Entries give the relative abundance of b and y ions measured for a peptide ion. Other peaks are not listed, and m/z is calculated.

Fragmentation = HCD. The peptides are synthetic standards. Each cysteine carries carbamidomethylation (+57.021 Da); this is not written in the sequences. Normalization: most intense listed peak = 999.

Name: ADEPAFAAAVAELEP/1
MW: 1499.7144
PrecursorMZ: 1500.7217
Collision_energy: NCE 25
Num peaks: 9
631.272 85 b6
702.309 241 b7
773.346 330 b8
844.384 561 b9
943.452 999 b10
1014.489 514 b11
1143.532 627 b12
1256.616 635 b13
1385.658 486 b14

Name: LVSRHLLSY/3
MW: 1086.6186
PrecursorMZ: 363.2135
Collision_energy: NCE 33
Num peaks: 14
182.081 492 y1
213.160 62 b2
269.113 143 y2
297.180 254 b5++
300.192 13 b3
353.722 170 b6++
382.197 20 y3
394.724 16 y6++
410.264 17 b7++
453.780 33 b8++
456.293 294 b4
495.281 34 y4
593.352 999 b5
706.436 272 b6

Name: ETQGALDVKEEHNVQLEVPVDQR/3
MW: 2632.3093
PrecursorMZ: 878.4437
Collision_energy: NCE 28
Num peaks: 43
175.119 44 y1
231.098 52 b2
303.178 999 y2
307.666 32 y5++
359.156 58 b3
416.178 64 b4
418.204 34 y3
487.215 124 b5
517.273 14 y4
542.293 22 y9++
600.299 40 b6
614.326 823 y5
669.320 75 b12++
713.394 296 y6
715.326 79 b7
726.342 312 b13++
775.876 267 b14++
781.900 81 y13++
814.394 48 b8
839.905 221 b15++
842.437 434 y7
846.421 76 y14++
896.447 143 b16++
910.469 126 y15++
955.521 402 y8
960.003 183 y16++
960.969 210 b17++
1010.503 144 b18++
1017.516 188 y17++
1071.532 45 b10
1074.058 221 y18++
1083.579 384 y9
1109.577 81 y19++
1138.088 243 y20++
1166.077 68 b21++
1182.648 146 y10
1200.574 31 b11
1202.117 53 y21++
1296.691 70 y11
1337.633 39 b12
1433.750 25 y12
1550.745 24 b14
1562.792 20 y13